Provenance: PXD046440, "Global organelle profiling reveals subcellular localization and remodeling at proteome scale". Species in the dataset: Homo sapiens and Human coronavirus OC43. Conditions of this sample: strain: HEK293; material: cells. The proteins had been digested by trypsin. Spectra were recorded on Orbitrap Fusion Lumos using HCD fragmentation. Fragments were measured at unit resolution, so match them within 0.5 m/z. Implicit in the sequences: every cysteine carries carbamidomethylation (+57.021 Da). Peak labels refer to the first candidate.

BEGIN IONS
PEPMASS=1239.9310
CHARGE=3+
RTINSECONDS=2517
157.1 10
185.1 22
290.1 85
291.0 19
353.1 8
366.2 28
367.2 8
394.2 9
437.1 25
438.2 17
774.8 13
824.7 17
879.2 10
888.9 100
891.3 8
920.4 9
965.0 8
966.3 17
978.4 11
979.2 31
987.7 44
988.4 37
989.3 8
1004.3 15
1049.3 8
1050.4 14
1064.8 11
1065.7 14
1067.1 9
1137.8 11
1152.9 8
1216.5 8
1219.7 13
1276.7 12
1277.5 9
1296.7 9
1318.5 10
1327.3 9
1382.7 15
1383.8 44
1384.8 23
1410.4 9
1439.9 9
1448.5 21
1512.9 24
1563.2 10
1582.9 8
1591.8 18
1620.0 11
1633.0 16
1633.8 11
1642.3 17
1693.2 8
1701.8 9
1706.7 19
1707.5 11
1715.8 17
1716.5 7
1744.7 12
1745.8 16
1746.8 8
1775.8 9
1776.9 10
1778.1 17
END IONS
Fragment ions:
290.1: y3 +PSS
437.1: y4 +F
1744.7: y17
1745.8: y35++
366.2: b3 +VEH
891.3: b9
1382.7: b14
824.7: b17++ +PPA
1775.8: b18 +Q
888.9: b18++
987.7: b20++ +PT
1064.8: b22++ +PG
774.8: b24+++ +PP
367.2: b3 isotope
1776.9: b18 isotope
Suggested sequence: VEHPNGTGVLGPHSPPAQPTPGPPDNTLQETGTFPSS
Confidence in the match: 0.90
Elemental formula: C162H245N45O56; Matched intensity: 37%; Cleavages seen: 11 of 36; Source protein: tRNA (uracil-5-)-methyltransferase homolog A (TRMT2A, Q8IZ69); Protein positions: 589-625; Observed mass: 3716.771 Da; Order not shown by the fragments: V1-E2, P4-V9, L10-S14, P15-A17, P19-T20, P21-G22, D25-T33, P35-S37